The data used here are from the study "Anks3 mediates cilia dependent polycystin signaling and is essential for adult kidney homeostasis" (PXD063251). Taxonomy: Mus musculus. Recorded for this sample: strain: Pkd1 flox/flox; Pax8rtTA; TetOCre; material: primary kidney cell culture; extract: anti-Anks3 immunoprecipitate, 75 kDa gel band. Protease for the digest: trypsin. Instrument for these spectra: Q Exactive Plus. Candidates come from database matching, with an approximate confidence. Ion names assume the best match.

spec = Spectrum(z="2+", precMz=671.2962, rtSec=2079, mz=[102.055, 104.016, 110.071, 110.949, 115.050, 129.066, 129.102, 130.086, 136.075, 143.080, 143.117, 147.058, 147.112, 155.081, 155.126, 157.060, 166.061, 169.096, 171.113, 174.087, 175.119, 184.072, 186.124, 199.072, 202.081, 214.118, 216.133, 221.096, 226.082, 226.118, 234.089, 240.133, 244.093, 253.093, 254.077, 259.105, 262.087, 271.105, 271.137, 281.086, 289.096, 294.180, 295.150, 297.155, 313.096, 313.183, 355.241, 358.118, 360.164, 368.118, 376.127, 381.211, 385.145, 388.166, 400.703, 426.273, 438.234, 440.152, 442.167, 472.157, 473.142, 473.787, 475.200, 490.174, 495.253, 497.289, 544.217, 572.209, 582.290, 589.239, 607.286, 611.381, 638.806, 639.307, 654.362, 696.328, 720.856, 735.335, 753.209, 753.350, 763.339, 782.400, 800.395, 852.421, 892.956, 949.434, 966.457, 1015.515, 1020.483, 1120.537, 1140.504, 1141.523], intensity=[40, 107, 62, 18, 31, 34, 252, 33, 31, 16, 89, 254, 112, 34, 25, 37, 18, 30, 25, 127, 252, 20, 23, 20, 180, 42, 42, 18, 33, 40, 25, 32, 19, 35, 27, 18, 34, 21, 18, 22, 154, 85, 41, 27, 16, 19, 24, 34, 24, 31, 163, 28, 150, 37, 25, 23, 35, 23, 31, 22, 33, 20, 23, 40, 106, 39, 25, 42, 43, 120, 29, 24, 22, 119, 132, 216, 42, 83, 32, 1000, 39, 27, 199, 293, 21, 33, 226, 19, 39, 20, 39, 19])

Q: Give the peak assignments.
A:
147.112	y1 +K
294.180	y2 +F
381.211	y3 +S
438.234	y4 +G
495.253	y5 +G
582.290	y6 +S
639.307	y7 +G
696.328	y8 +G
753.350	y9 +G
852.421	y10 +V
966.457	y11 +N
1140.504	y12 +C(+71.04)
202.081	b2 +NS
376.127	b3 +C(+71.04)
490.174	b4 +N
589.239	b5 +V
129.102	y1-18
130.086	y1-17
735.335	y9-18
949.434	y11-17
184.072	b2-18
358.118	b3-18
472.157	b4-18
473.142	b4-17
572.209	b5-17
174.087	a2
115.050	internal GG
186.124	internal NV-28
214.118	internal NV
234.089	internal SC(+71.04)-28
259.105	internal GGGS
262.087	internal SC(+71.04)
271.137	internal NVG
289.096	internal C(+71.04)N
388.166	internal C(+71.04)NV

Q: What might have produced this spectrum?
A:
* NSC(+71.04)NVGGGSGGSFK	90%

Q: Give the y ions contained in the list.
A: y1, y2, y3, y4, y5, y6, y7, y8, y9, y10, y11 and y12.